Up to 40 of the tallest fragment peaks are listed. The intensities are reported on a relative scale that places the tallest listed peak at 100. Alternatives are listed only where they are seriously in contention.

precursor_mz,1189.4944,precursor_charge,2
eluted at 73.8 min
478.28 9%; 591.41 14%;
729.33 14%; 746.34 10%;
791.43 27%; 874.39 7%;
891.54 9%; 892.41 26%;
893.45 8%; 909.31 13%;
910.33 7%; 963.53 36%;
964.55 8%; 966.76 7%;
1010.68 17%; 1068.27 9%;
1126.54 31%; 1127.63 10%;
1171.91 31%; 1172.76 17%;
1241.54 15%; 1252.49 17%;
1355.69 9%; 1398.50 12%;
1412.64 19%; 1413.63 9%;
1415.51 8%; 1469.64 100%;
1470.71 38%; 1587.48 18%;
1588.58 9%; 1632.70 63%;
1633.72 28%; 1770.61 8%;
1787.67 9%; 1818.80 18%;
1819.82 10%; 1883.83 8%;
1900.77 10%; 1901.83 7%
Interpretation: GWDSNWYGGNDYGDSLLEDSK (99%)
Mods: none | Elemental formula: C104H140N26O39 | Calculated monoisotopic mass: 2376.9771 Da | Mass error: -1.2 ppm | Protein's organism: Bacteroides thetaiotaomicron | Residues whose order the peaks leave open: G1-W2, G13-D14, S15-L16, E18-K21
Assigned peaks:
478.28 9% (y4+); 591.41 14% (y5+);
729.33 14% (b6-NH3+); 746.34 10% (b6+);
791.43 27% (y7+); 874.39 7% (unassigned);
891.54 9% (unassigned); 892.41 26% (b7-NH3+);
893.45 8% (b7-NH3+ isotope); 909.31 13% (b7+);
910.33 7% (b7+ isotope); 963.53 36% (y9+);
964.55 8% (y9+ isotope); 966.76 7% (y17++);
1010.68 17% (y18++); 1068.27 9% (y19++);
1126.54 31% (y10+); 1127.63 10% (y10+ isotope);
1171.91 31% (unassigned); 1172.76 17% (unassigned);
1241.54 15% (y11+); 1252.49 17% (b11+);
1355.69 9% (y12+); 1398.50 12% (b12-NH3+);
1412.64 19% (y13+); 1413.63 9% (y13+ isotope);
1415.51 8% (b12+); 1469.64 100% (y14+);
1470.71 38% (y14+ isotope); 1587.48 18% (b14+);
1588.58 9% (b14+ isotope); 1632.70 63% (y15+);
1633.72 28% (y15+ isotope); 1770.61 8% (b16-NH3+);
1787.67 9% (b16+); 1818.80 18% (y16+);
1819.82 10% (y16+ isotope); 1883.83 8% (b17-NH3+);
1900.77 10% (b17+); 1901.83 7% (b17+ isotope)

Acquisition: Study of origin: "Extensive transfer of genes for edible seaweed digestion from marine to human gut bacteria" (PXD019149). Sampled organism(s): Bacteroides thetaiotaomicron. Proteins were subjected to digestion with trypsin. Which instrument and fragmentation? LTQ Orbitrap Classic and CID. Expect fragment mass errors of up to 0.5 m/z.